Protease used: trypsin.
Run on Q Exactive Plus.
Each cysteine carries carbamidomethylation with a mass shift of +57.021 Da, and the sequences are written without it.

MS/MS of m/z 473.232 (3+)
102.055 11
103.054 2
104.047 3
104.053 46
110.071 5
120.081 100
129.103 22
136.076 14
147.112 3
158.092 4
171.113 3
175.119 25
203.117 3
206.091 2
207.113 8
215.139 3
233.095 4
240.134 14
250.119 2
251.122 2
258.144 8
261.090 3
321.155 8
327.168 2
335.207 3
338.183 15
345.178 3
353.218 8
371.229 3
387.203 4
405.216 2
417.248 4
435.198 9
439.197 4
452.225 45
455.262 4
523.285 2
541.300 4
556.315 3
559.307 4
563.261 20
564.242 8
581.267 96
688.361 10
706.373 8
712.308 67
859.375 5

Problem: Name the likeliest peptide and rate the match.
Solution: EKITSFMENYR (0.99)

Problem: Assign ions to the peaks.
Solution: a1 (102.055), Imm-M (104.053), Imm-F (120.081), Imm-Y (136.076), y1-NH3 (158.092), y1 (175.119), int. IT (215.139), int. ME-CO (233.095), b2-H2O (240.134), b2 (258.144), int. ME (261.090), y2-NH3 (321.155), y2 (338.183), b6-NH3++ (345.178), b3-H2O (353.218), b3 (371.229), y3-NH3 (435.198), y3 (452.225), b5-H2O (541.300), b5 (559.307), y4-H2O (563.261), y4-NH3 (564.242), y4 (581.267), b6-H2O (688.361), b6 (706.373), y5 (712.308), y6 (859.375)